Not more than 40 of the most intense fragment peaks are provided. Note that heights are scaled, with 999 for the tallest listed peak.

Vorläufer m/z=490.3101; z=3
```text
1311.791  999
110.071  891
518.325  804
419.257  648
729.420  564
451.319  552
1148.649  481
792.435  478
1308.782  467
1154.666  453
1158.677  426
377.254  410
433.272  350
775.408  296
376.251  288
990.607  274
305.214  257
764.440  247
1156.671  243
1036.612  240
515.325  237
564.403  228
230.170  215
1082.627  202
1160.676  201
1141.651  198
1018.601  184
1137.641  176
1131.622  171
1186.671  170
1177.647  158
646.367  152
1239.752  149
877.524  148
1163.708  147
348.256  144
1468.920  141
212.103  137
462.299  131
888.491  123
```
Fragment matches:
* 305.21 = cleaved tag
* 451.32 = y1
* 515.33 = b2-NH3
* 564.40 = y2
* 646.37 = b3-NH3
* 764.44 = a4
* 775.41 = b4-NH3
* 792.44 = b4
* 888.49 = b5-NH3
* 990.61 = y6-H2O
* 1018.60 = b6
* 1468.92 = precursor
Match: [+304.2071]-RAMEILK[+304.2071] (80%); alternatively [+304.2071]-RAMELLK[+304.2071] (15%)
The sequence fits with Ile and with Leu.

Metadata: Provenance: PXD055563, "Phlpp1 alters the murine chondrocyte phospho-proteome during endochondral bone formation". The sample originates from Mus musculus. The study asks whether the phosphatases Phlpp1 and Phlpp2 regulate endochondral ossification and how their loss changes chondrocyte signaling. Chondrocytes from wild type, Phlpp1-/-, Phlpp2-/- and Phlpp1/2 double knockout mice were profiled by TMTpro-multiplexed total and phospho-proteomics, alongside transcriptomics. Conditions of this sample: material: chondrocytes; extract: total protein (unenriched); fraction: 03. Proteins were digested with trypsin. The spectra were recorded on Orbitrap Fusion Lumos.